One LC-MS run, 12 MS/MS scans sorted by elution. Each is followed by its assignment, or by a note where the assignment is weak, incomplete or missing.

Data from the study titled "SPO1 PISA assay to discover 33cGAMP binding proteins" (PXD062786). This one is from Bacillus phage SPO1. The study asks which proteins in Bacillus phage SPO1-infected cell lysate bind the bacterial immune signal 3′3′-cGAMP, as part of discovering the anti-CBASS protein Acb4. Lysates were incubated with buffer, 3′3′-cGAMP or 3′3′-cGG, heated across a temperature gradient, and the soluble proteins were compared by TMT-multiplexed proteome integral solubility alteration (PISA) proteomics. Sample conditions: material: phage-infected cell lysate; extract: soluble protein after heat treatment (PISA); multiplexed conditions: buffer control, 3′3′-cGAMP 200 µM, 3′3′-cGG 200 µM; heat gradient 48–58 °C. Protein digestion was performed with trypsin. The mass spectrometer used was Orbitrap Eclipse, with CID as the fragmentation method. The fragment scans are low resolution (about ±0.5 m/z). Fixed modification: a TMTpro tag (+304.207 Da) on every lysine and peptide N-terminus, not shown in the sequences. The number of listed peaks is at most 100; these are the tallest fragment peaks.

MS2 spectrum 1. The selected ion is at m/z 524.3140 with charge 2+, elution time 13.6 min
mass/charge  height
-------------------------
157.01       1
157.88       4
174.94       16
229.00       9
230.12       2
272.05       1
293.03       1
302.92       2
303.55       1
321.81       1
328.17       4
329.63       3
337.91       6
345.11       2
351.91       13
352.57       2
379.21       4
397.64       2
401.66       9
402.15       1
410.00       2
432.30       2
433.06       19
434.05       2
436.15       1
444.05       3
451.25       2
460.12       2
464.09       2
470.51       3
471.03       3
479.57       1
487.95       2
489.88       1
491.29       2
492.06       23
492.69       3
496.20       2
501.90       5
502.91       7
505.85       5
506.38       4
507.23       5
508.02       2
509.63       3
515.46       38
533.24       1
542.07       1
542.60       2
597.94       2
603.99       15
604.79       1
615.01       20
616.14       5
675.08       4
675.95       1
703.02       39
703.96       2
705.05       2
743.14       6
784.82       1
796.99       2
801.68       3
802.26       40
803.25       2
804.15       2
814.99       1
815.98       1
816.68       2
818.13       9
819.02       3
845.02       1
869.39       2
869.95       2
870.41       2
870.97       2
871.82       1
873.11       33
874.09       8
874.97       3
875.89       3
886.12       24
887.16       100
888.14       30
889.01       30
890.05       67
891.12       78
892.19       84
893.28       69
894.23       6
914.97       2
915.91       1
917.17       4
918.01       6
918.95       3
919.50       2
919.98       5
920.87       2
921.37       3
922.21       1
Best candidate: QGNVVAR
Conf.: low
Other possibilities: none in contention
Fragment assignments: {"174.94": "y1", "444.05": "y4", "615.01": "y6", "433.06": "b1", "603.99": "b3", "703.02": "b4", "802.26": "b5", "873.11": "b6", "157.88": "y1-NH3", "434.05": "b1 M+1", "616.14": "y6 M+1", "703.96": "b4 M+1", "803.25": "b5 M+1", "874.09": "b6 M+1"}

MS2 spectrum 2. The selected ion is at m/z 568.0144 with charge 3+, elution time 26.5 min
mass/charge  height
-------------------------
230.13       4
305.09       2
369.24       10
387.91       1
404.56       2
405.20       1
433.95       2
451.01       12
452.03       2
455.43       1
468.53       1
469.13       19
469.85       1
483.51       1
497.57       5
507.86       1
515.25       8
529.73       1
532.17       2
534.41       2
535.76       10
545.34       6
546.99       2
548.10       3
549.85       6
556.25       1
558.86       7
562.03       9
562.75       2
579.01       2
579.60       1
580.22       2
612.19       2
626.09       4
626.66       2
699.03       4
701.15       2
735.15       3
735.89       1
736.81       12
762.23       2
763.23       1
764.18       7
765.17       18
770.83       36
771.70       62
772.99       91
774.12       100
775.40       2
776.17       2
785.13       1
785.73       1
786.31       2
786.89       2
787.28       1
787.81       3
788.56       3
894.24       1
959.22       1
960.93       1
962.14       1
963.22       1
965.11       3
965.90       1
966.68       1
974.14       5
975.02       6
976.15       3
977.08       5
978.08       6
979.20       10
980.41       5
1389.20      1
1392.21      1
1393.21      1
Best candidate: KAEGEQK
Conf.: medium
Other possibilities: none in contention
Fragment assignments: {"451.01": "y1", "765.17": "y4", "369.24": "b1++", "469.13": "b3++", "626.66": "b6++", "562.03": "precursor-H2O+++", "452.03": "y1 M+1"}

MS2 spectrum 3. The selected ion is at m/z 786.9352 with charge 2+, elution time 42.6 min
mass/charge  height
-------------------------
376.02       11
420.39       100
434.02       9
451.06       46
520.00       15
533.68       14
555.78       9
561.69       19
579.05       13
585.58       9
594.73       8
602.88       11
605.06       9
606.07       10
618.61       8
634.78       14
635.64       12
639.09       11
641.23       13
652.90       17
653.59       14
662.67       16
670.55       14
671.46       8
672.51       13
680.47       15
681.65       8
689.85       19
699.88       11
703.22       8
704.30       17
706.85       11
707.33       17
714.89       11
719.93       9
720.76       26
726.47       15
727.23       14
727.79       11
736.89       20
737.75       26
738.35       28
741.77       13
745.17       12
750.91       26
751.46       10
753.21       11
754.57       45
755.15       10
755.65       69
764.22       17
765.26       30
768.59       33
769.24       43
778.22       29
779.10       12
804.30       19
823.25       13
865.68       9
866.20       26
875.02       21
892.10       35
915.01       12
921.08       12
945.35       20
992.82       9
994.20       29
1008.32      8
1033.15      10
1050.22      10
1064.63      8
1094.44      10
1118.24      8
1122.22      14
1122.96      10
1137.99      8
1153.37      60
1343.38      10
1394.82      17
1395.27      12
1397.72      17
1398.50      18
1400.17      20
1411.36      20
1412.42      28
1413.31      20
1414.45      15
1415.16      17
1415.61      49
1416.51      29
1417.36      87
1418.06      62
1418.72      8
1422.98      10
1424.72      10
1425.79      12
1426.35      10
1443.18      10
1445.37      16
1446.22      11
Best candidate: DNFGQQQK
Conf.: medium
Other possibilities: none in contention
Fragment assignments: {"451.06": "y1", "579.05": "y2", "707.33": "y3", "892.10": "y5", "1153.37": "y7", "866.20": "b5", "994.20": "b6", "1122.22": "b7", "434.02": "y1-NH3"}

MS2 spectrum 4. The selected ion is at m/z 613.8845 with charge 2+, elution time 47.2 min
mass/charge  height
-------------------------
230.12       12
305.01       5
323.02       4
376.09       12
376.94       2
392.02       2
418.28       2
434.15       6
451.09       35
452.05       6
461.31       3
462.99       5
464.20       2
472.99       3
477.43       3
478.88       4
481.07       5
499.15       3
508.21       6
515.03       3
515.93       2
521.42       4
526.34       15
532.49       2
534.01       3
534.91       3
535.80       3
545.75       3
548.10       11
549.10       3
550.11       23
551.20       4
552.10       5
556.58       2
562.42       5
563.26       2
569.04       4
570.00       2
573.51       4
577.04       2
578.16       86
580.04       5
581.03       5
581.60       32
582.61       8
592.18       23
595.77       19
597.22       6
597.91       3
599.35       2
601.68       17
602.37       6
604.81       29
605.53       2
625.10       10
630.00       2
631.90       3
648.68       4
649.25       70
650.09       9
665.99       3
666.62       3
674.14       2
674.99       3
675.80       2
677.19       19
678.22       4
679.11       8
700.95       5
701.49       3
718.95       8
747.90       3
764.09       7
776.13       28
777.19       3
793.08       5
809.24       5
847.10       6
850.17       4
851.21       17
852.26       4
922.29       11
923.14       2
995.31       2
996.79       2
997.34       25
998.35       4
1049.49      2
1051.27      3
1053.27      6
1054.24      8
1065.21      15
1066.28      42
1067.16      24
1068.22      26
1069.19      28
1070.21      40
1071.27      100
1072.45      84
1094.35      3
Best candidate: no reliable match

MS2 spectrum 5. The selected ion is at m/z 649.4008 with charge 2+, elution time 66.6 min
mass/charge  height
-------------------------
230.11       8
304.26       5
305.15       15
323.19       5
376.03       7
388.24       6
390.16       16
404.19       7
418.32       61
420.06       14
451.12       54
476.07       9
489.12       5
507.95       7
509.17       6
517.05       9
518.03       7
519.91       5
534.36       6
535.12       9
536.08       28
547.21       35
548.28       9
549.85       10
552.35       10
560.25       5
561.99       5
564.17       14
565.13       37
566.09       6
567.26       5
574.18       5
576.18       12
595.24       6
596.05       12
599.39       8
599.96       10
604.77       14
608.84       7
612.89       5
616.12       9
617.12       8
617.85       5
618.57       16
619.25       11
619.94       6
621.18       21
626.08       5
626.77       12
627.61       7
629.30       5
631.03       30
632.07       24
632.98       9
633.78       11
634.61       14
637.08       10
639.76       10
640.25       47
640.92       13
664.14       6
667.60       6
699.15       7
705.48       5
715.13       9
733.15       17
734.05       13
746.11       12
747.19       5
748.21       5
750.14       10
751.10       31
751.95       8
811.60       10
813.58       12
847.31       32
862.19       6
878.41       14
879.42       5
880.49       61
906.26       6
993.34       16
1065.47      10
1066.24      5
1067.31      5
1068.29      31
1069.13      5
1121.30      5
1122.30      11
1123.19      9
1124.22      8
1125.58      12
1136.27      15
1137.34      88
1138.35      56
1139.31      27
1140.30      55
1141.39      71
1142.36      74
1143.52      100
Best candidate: unidentified

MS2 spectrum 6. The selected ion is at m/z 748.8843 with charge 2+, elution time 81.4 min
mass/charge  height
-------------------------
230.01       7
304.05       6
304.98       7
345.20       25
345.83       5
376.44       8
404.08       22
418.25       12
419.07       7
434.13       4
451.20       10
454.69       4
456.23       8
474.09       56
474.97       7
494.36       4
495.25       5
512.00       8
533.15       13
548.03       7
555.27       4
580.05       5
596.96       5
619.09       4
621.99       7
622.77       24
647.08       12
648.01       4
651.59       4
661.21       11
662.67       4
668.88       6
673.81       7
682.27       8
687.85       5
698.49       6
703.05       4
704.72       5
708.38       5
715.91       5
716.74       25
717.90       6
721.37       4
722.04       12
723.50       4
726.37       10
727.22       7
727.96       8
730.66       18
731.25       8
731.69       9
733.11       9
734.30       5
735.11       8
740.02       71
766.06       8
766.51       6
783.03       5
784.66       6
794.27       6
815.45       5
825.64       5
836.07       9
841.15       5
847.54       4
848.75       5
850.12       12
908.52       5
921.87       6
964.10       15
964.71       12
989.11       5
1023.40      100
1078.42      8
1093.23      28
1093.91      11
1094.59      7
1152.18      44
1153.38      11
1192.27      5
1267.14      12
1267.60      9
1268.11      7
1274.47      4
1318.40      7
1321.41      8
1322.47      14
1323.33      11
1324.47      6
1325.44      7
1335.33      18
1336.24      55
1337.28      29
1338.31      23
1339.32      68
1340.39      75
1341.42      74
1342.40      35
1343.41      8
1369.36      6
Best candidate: VENFNDEIGR
Conf.: fairly high
Other possibilities: none in contention
PTMs: only the fixed ones
Elemental formula: C58[13C]7H102N16[15N]2O22
Calculated monoisotopic mass: 1495.7592 Da
From protein: Gp1.3 (1.3, B6V2Y3)
Protein positions: 59-68
Fragment assignments: {"345.20": "y3", "474.09": "y4", "703.05": "y6", "850.12": "y7", "964.10": "y8", "1093.23": "y9", "404.08": "b1", "533.15": "b2", "647.08": "b3", "794.27": "b4", "1023.40": "b6", "1152.18": "b7", "1322.47": "b9", "456.23": "y4-H2O", "619.09": "a3", "740.02": "precursor-H2O++", "474.97": "y4 M+1", "648.01": "b3 M+1", "1153.38": "b7 M+1", "1323.33": "b9 M+1"}

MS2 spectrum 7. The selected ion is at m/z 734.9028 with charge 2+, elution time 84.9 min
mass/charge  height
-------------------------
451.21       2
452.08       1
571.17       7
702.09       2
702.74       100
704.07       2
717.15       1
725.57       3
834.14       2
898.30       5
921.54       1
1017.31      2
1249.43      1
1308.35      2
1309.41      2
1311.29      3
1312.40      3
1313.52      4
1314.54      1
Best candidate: M(ox)TTEDVIAIR
Conf.: low
Other possibilities: none in contention
Fragment assignments: {"571.17": "y5", "725.57": "precursor-H2O++"}

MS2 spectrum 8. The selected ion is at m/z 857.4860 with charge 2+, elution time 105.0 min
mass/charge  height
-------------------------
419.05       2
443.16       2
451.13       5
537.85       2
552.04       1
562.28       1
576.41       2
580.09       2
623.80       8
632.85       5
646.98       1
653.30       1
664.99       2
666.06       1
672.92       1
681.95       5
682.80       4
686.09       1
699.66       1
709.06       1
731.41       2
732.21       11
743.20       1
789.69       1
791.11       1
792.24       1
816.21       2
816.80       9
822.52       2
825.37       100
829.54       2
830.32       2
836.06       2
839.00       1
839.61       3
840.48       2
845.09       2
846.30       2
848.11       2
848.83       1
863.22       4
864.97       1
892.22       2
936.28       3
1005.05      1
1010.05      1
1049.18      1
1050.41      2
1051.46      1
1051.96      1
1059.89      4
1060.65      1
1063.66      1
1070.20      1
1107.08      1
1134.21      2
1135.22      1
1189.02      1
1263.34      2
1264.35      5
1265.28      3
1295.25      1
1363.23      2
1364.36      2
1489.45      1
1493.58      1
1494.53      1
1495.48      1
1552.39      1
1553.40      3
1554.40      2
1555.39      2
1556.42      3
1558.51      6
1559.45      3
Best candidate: NM(ox)VLNLEEK
Conf.: medium
Other possibilities: none in contention
Fragment assignments: {"451.13": "y1", "580.09": "y2", "936.28": "y5", "1263.34": "b8"}

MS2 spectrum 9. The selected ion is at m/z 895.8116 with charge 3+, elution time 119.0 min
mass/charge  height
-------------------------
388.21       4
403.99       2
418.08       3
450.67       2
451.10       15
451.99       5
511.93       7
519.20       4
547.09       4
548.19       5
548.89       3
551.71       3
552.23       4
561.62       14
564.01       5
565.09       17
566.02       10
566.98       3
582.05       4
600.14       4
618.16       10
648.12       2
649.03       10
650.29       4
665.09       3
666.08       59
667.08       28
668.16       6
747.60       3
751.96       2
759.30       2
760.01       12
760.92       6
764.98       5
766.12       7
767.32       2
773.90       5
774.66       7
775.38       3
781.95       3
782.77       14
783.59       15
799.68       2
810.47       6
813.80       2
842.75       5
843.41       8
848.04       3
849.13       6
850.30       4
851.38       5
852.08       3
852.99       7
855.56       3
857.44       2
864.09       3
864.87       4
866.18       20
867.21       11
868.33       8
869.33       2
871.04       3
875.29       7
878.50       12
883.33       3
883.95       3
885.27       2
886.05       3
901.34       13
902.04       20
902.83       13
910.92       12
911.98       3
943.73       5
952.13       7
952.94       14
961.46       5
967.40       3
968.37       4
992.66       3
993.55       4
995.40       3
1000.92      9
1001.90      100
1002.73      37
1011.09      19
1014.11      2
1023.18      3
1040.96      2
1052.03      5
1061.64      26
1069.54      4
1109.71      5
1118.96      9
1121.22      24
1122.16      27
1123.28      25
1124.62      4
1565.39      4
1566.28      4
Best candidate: VLDEM(ox)NVPDNATTVTVTNK
Conf.: medium
Other possibilities: none in contention
Fragment assignments: {"451.10": "y1", "565.09": "y2", "666.08": "y3", "866.18": "y5", "782.77": "y12++", "403.99": "b1", "1121.22": "b7", "760.01": "b11++", "547.09": "y2-H2O", "648.12": "y3-H2O", "649.03": "y3-NH3", "901.34": "b14-H2O++", "1001.90": "b16-H2O++ or b16-NH3++", "451.99": "y1 M+1", "867.21": "y5 M+1"}

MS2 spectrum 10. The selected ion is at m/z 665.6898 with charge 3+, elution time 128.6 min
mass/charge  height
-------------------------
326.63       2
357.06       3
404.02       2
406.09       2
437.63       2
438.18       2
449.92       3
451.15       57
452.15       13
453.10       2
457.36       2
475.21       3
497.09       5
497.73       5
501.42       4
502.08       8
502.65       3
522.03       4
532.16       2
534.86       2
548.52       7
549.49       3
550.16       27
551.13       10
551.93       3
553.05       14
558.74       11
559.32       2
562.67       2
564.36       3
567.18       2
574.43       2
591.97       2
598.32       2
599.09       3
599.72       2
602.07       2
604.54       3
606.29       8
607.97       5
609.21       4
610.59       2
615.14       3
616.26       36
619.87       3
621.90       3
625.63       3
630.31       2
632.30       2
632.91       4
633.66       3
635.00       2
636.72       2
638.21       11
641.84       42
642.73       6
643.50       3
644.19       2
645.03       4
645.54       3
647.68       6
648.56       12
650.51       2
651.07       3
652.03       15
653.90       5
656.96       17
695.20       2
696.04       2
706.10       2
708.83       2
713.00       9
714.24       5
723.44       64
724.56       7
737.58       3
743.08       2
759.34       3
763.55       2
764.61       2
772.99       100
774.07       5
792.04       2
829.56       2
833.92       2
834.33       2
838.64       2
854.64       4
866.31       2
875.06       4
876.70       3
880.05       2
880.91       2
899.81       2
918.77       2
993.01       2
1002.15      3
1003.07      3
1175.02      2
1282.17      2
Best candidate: GVTEEEFDAYVK
Conf.: low
Other possibilities: none in contention
Fragment assignments: {"451.15": "y1", "550.16": "y2", "713.00": "y3", "606.29": "b8++", "641.84": "b9++", "723.44": "b10++", "772.99": "b11++", "452.15": "y1 M+1", "551.13": "y2 M+1"}

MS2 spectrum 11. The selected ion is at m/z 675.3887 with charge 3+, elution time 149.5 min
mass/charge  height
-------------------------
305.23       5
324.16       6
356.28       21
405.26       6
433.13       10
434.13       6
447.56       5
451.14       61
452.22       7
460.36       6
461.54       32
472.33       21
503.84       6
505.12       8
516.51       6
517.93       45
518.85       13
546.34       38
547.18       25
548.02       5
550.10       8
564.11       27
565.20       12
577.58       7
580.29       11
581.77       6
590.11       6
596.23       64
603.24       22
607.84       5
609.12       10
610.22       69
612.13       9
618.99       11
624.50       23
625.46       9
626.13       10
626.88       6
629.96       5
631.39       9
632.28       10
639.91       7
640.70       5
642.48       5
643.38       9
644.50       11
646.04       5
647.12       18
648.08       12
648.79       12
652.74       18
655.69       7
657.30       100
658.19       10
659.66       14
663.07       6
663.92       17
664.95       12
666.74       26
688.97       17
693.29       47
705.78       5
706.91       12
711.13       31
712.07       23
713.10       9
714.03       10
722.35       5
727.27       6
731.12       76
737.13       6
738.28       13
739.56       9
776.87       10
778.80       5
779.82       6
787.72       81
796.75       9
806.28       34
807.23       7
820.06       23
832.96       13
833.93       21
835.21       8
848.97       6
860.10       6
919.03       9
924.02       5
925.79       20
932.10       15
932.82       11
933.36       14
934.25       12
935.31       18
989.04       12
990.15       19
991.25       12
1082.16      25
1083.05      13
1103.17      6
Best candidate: no peptide assigned

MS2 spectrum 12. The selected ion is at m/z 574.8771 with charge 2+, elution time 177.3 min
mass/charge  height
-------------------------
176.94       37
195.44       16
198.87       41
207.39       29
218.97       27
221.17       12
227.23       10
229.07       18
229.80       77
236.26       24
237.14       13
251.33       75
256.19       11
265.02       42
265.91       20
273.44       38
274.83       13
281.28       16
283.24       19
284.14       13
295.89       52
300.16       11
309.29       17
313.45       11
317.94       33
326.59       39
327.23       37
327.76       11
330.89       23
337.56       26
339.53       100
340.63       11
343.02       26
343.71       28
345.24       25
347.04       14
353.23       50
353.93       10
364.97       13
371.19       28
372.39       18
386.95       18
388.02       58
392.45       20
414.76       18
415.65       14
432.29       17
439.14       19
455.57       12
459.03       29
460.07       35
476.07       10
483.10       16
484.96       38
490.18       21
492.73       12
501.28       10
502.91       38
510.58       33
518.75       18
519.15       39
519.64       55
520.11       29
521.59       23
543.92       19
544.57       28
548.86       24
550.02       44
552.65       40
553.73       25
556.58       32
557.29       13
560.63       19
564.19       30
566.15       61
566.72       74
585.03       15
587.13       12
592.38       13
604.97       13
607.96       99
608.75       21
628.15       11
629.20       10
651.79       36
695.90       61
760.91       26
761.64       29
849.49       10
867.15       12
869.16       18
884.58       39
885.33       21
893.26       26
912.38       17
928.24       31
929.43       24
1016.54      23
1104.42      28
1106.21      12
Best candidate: not identified